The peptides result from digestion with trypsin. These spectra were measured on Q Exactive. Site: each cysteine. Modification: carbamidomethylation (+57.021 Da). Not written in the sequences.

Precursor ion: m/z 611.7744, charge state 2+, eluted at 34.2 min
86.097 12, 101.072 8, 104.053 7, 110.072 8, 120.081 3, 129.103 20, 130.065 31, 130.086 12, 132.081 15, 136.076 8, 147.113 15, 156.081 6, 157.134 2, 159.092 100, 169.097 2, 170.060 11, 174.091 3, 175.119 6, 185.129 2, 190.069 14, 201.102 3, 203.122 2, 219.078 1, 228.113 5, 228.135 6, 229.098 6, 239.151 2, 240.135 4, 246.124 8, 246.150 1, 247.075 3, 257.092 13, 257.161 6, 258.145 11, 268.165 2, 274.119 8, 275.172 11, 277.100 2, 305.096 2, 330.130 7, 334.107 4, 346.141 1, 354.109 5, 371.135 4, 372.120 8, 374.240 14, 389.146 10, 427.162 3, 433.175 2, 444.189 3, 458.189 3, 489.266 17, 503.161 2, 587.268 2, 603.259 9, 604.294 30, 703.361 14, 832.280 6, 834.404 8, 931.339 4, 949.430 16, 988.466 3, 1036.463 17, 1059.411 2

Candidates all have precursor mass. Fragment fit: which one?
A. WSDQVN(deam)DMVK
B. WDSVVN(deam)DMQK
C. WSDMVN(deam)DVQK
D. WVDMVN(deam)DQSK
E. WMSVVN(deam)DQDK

(C)

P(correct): 0.99
Assignments: {"101.072": "immonium Q", "104.053": "immonium M", "129.103": "y1-H2O", "130.086": "y1-NH3", "147.113": "y1", "159.092": "immonium W", "219.078": "DM-CO internal", "228.135": "VQ internal", "246.124": "a2", "247.075": "DM internal", "257.161": "y2-H2O", "258.145": "y2-NH3", "274.119": "b2", "275.172": "y2", "330.130": "VN(deam)D internal", "334.107": "SDM internal", "346.141": "DMV internal", "371.135": "b3-H2O", "374.240": "y3", "389.146": "b3", "433.175": "SDMV internal", "458.189": "N(deam)DVQ internal", "489.266": "y4", "587.268": "y5-NH3", "603.259": "precursor-NH3(2+)", "604.294": "y5", "703.361": "y6", "832.280": "b7-NH3", "834.404": "y7", "949.430": "y8", "1036.463": "y9", "1059.411": "b9-NH3"}